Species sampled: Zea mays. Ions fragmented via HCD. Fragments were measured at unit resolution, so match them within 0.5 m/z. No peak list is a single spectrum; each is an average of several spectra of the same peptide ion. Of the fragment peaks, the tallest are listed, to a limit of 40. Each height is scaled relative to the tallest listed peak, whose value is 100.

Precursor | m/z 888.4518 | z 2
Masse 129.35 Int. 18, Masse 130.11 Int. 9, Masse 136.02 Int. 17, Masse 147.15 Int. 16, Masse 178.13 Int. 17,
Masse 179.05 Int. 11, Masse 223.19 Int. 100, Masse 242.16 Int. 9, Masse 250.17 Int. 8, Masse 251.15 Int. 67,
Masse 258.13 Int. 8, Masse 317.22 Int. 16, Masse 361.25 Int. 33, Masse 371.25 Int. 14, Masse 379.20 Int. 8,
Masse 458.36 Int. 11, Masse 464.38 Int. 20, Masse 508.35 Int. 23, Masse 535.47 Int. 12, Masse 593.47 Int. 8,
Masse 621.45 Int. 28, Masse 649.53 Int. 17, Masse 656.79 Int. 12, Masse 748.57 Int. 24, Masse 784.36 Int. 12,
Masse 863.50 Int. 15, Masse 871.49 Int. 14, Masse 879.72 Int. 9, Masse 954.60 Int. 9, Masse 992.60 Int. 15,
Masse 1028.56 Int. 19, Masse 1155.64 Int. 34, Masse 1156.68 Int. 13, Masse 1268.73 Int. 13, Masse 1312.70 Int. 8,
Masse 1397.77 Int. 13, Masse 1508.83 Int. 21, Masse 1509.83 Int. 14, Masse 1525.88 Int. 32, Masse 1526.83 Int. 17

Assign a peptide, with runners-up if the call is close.
HIQEIYEDVNAFGLK (0.99)

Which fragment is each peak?
223.19 -> a2 | 251.15 -> b2 | 1155.64 -> y10 | 361.25 -> b3-H2O | 1525.88 -> y13 | 621.45 -> b5 | 748.57 -> y7 | 508.35 -> b4 | 1508.83 -> y13-NH3 | 464.38 -> y4 | 1028.56 -> b8 | 1526.83 -> y13 isotope | 136.02 -> immonium Y | 649.53 -> y6 | 317.22 -> y3 | 147.15 -> y1 | 863.50 -> y8 | 992.60 -> y9 | 1509.83 -> y13-NH3 isotope | 1156.68 -> y10 isotope | 1397.77 -> y12 | 1268.73 -> y11 | 535.47 -> y5 | 784.36 -> b6 | 879.72 -> parent-H2O(2+) | 379.20 -> b3 | 593.47 -> a5 | 1312.70 -> b11

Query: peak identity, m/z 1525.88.
At m/z 1525.88: y13, corresponding to the last 13 residues (QEIYEDVNAFGLK), charge 1+.

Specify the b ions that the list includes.
b2, b3, b4, b5, b6, b8 and b11.

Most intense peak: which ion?
At m/z 223.19: a2, corresponding to the first 2 residues (HI), charge 1+, minus CO.